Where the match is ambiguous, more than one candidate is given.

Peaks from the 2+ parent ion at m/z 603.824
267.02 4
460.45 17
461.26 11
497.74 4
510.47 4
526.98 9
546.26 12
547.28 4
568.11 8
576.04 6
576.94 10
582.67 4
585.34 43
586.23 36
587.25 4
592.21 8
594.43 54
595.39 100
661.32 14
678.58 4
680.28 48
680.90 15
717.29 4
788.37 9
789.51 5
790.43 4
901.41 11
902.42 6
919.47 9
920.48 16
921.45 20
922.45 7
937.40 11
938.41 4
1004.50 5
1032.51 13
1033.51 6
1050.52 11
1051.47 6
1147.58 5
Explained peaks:
y6 661.32
y8 937.40
y9 1050.52
b4 546.26
b6 717.29
b7 788.37
b8 901.41
b9 1032.51
y8-H2O 919.47
y8-NH3 920.48
b5-H2O 585.34
a9 1004.50
prec-H2O++ 594.43
b4 isotope 547.28
b7 isotope 789.51
b8 isotope 902.42
y8 isotope 938.41
y9 isotope 1051.47
Candidate sequences:
  RIFEGNALMR (very high)
Mods: none
Monoisotopic mass: 1205.6339 Da
Bond coverage: 7 of 9
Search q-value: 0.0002

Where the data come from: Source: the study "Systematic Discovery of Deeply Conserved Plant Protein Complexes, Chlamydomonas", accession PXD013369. Sample origin: Chlamydomonas reinhardtii. Sample conditions: run type: fraction series; strain: UTEX 2337 (cell wall-less); material: whole cells; extract: nuclear extract (CelLytic PN kit); method: size exclusion fractionation (BioSep-SEC-s4000), Orbitrap Fusion; fraction: 14. Cleaved with trypsin. Low-resolution MS/MS; allow 0.5 m/z on fragment masses.